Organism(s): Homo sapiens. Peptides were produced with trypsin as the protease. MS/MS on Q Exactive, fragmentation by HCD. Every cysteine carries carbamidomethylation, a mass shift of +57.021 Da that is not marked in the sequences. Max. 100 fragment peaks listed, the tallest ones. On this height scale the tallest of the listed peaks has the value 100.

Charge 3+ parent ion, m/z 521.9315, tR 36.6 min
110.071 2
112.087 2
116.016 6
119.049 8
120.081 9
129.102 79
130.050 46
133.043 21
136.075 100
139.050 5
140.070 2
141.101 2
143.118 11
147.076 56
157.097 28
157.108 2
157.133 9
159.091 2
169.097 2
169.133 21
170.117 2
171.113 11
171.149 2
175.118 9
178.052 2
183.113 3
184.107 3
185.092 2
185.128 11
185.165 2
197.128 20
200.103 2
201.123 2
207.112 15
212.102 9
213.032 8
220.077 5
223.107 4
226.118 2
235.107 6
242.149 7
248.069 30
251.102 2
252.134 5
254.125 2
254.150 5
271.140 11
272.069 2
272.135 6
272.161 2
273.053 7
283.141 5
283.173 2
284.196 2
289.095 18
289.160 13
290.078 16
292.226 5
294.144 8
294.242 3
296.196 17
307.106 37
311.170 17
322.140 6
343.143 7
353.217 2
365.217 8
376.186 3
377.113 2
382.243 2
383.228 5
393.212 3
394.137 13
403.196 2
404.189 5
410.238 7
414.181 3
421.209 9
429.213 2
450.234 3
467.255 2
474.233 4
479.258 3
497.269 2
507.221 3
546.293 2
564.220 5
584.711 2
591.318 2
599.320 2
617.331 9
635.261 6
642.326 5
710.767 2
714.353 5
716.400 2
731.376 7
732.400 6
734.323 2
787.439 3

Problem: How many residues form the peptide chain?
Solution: Number of residues: 15.

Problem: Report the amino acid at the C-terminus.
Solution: The residue is glutamine (Q).

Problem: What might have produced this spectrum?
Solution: GVNPVVSYAVALSCQ 99%

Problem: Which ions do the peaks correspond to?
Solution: 129.102 a2, 130.050 y1-NH3, 133.043 imm(C(cam)), 136.075 imm(Y), 143.118 int(AV-CO), 147.076 y1, 157.097 b2, 157.133 int(AL-CO), 169.133 int(PV-CO), 171.113 int(AV), 183.113 int(LS-H2O), 184.107 int(NP-CO), 185.128 int(AL), 197.128 int(PV), 201.123 int(LS), 207.112 int(YA-CO), 212.102 int(NP), 220.077 int(SC-CO), 223.107 int(SY-CO), 235.107 int(YA), 242.149 int(AVA), 248.069 int(SC), 251.102 int(SY), 254.150 int(ALS-H2O), 271.140 b3, 272.161 int(ALS), 284.196 int(VAL), 289.095 y2-H2O, 290.078 y2-NH3, 296.196 int(PVV), 307.106 y2, 311.170 int(VNP), 322.140 int(SYA), 377.113 y3-NH3, 383.228 int(PVVS), 394.137 y3, 410.238 int(VNPV), 421.209 int(VSYA), 450.234 b5-NH3, 467.255 b5, 507.221 y4, 546.293 int(PVVSY), 617.331 int(PVVSYA)

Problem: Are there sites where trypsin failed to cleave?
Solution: No site was missed.